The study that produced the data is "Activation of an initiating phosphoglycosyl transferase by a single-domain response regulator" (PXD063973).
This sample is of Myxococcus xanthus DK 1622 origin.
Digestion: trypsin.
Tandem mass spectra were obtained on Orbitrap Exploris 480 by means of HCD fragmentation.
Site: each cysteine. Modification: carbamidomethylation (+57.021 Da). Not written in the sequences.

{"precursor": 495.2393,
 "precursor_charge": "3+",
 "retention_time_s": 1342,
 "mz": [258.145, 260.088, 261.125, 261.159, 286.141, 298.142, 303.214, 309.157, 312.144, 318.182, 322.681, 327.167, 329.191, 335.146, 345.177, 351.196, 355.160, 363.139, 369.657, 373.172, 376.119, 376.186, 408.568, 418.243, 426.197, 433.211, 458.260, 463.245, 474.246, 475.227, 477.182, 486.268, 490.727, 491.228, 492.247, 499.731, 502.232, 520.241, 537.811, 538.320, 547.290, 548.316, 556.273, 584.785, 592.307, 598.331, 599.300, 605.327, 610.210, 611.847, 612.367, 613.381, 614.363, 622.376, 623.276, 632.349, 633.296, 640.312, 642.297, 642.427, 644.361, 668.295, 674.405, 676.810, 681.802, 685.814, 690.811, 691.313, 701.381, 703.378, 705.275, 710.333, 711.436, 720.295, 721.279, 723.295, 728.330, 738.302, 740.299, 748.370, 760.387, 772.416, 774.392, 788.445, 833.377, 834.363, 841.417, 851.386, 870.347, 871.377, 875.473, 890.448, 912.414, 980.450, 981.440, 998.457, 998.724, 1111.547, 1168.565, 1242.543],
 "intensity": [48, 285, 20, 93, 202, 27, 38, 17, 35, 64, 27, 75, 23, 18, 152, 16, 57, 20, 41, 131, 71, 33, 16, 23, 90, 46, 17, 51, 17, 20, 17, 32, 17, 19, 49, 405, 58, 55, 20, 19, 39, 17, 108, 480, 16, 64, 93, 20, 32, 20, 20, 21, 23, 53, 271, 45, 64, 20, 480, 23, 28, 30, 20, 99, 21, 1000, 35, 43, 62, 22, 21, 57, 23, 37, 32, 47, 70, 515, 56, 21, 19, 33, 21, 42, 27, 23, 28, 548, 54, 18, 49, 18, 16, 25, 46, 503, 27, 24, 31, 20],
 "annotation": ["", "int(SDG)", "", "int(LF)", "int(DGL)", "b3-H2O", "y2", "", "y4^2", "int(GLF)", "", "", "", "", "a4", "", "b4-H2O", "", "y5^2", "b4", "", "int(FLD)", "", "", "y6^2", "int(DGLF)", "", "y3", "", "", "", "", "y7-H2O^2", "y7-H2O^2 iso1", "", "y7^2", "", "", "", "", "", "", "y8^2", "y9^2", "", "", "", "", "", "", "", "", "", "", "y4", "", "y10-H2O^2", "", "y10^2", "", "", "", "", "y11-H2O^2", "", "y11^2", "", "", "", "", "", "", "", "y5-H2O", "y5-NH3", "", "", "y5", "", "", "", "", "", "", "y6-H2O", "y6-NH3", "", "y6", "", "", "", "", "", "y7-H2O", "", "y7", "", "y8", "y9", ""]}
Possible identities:
#1 LSDGLFLDCCRK, probability 0.99
Elemental formula: C62H102N18O20S2
Theoretical neutral mass: 1482.6959 Da
Error: +0.1 ppm
Cleavages seen: 10 of 11
Precursor neutral mass: 1482.696 Da
Residues the ladder does not order: R11-K12